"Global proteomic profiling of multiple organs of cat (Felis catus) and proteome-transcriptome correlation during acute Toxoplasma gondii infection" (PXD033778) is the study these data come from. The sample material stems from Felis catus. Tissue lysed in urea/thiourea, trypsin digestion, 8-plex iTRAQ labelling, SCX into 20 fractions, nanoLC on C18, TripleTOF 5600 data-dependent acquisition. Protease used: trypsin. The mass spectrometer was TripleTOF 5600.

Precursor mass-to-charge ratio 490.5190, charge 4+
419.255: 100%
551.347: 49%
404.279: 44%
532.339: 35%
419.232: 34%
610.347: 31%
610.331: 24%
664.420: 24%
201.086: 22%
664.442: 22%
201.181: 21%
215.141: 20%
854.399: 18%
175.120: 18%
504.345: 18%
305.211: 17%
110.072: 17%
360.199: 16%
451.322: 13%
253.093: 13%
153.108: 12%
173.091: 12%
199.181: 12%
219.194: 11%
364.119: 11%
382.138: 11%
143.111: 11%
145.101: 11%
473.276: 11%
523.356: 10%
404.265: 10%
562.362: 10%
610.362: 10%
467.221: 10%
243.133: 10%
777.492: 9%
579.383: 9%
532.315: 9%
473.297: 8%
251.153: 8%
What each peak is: immonium H 110.072, y1 175.120, intact tag 305.211, y3 360.199, int(EDH) 382.138, b1 419.255, y4 473.276, a2 504.345, b2 532.339, y5 610.347, y7 854.399
Best candidate: [iTRAQ8plex]-NLFAEIIEDHLANR
Posterior probability: 0.99
Mods: an iTRAQ 8-plex tag on the N-terminus; Chemical formula: C80[13C]7H139N24[15N]O26; Theoretical neutral mass: 1958.0528 Da; Mass error: -3.0 ppm; Cleavages seen: 7 of 13; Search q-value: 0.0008; Source protein: Histone PARylation factor 1 (HPF1, A0ABI7WX54); Location: 323-336; Observed mass: 1958.047 Da